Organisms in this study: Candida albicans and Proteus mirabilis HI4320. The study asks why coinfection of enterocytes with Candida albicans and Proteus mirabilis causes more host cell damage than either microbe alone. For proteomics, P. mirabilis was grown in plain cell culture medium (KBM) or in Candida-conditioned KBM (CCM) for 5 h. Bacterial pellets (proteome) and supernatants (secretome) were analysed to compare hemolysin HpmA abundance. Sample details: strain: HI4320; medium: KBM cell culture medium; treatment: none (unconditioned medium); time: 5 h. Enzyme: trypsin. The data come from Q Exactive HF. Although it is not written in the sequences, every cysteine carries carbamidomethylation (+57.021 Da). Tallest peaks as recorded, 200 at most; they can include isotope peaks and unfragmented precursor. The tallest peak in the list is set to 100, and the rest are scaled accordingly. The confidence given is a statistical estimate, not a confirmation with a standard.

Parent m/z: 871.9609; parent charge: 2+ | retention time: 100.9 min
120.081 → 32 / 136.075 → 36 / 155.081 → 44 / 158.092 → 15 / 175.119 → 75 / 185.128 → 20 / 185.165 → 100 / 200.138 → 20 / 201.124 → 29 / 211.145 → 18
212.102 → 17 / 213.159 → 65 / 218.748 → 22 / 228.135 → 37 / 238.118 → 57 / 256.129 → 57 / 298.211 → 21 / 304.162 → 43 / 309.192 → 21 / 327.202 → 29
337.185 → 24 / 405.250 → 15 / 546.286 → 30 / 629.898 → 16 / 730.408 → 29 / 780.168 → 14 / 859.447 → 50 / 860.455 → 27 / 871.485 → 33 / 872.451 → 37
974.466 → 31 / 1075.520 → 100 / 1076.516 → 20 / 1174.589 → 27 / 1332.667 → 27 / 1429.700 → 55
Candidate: IVTPGTVTDEALLEER, probability 0.99
Mods: none; Calculated monoisotopic mass: 1741.9098 Da; Error: -1.5 ppm; Share of listed intensity explained: 71%; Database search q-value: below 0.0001; Protein: DNA mismatch repair protein MutS (mutS, B4F220); Protein positions: 113-128; Organism: Proteus mirabilis; Stretches of unproven order: I1-V2, G5-T6, A11-L12, L13-E14
Peak annotations: [(155.081, "int. PG"), (158.092, "y1-NH3"), (175.119, "y1"), (185.128, "int. AL"), (185.165, "a2"), (201.124, "int. VT"), (213.159, "b2"), (238.118, "int. TPG-H2O"), (256.129, "int. TPG"), (298.211, "int. ALL"), (304.162, "y2"), (546.286, "y4"), (730.408, "y6"), (859.447, "y7"), (860.455, "y7 13C"), (974.466, "y8"), (1075.520, "y9"), (1076.516, "y9 13C"), (1174.589, "y10"), (1332.667, "y12"), (1429.700, "y13")]